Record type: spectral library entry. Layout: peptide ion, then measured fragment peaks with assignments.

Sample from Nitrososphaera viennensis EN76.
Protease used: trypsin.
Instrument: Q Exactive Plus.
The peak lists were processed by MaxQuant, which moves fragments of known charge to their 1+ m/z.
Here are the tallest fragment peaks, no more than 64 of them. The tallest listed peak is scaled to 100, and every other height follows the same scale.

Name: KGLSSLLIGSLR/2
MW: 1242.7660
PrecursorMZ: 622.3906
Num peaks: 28
86.10 100 Imm-L/I
120.08 5
127.09 5
129.10 64
129.65 4
136.59 7
148.31 5
154.60 5
169.13 7
175.12 9 y1+
185.16 13
199.18 11
223.28 8
227.18 8
270.85 5
352.03 5
360.24 6
432.26 11 y4+
554.30 12
658.42 15 y6+
718.38 11
750.42 15
831.48 26
858.55 8 y8+
945.57 27 y9+
1030.55 25
1115.67 30 y11+
1243.77 97 prec+
Probability correct: 0.99